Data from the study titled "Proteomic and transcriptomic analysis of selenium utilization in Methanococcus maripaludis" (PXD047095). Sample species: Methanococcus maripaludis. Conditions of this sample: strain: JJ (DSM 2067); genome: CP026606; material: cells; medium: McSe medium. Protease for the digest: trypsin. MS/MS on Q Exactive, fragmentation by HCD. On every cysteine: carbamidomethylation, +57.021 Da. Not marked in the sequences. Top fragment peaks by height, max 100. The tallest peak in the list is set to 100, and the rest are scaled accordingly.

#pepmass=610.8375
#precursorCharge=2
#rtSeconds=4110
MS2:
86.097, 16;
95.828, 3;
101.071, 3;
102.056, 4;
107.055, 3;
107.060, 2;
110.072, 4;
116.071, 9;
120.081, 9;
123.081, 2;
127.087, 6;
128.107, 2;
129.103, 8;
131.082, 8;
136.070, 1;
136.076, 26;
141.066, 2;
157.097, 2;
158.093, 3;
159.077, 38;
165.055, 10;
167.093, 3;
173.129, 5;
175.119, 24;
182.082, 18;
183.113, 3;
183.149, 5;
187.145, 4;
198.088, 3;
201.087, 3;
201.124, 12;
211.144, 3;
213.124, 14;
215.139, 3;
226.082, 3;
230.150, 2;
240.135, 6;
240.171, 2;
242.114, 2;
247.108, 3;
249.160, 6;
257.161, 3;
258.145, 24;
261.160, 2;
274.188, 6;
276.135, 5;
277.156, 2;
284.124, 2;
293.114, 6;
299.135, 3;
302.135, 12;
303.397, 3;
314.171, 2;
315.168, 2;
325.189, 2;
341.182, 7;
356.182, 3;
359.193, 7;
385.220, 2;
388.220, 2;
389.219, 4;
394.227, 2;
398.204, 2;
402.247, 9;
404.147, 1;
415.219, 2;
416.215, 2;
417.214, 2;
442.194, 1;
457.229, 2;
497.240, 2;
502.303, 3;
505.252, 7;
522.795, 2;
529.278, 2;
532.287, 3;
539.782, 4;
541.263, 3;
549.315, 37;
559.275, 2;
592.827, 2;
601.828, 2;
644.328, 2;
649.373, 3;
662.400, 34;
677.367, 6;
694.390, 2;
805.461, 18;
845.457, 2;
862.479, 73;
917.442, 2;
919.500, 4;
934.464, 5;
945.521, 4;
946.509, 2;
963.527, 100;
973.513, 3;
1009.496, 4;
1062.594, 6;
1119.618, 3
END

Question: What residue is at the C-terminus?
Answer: Arginine, written R.

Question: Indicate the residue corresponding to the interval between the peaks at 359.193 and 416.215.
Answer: The two peaks differ by 57.022; this matches glycine (G), residue mass 57.021.

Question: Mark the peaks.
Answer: y1 at 175.119, y2 at 274.188, y3 at 402.247, y4 at 549.315, y5 at 662.400, y6 at 805.461, y7 at 862.479, y8 at 963.527, y9 at 1062.594, y10 at 1119.618, b2 at 159.077, b3 at 258.145, b4 at 359.193, b5 at 416.215, b6 at 559.275, y1-17 at 158.093, y2-17 at 257.161, y3-17 at 385.220, y4-17 at 532.287, y6-18(2+) at 394.227, y7-17 at 845.457, y8-18 at 945.521, y8-17 at 946.509, y9-18(2+) at 522.795, b2-18 at 141.066, b3-18 at 240.135, b4-18 at 341.182, b5-18 at 398.204, b6-18 at 541.263, a2 at 131.082, a3 at 230.150, a5 at 388.220, precursor-18(2+) at 601.828, int(GV-28) at 129.103, int(GV) at 157.097, int(VT-28) at 173.129, int(VT-18) at 183.113, int(GE[Methyl]) at 201.087, int(VT) at 201.124, int(IF) at 261.160, int(FQ) at 276.135, int(TGE[Methyl]-18) at 284.124, int(TGE[Methyl]) at 302.135, int(GE[Methyl]I) at 314.171, int(GVTG) at 315.168, int(IFQ) at 389.219, int(TGE[Methyl]I) at 415.219, Imm-L/I at 86.097, Imm-Q at 101.071, Imm-F at 120.081

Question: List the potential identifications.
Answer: TGVTGE[Methyl]IFQVR
Assignment confidence: 0.90

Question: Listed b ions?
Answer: b2, b3, b4, b5 and b6.

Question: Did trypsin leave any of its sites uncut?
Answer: None were missed.

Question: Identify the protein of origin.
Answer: Small ribosomal subunit protein eS28 (rps28e, Q6LZI8), residues 22 to 32.

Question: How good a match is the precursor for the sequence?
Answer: With a calculated m/z of 610.8353, the error comes to +3.6 ppm.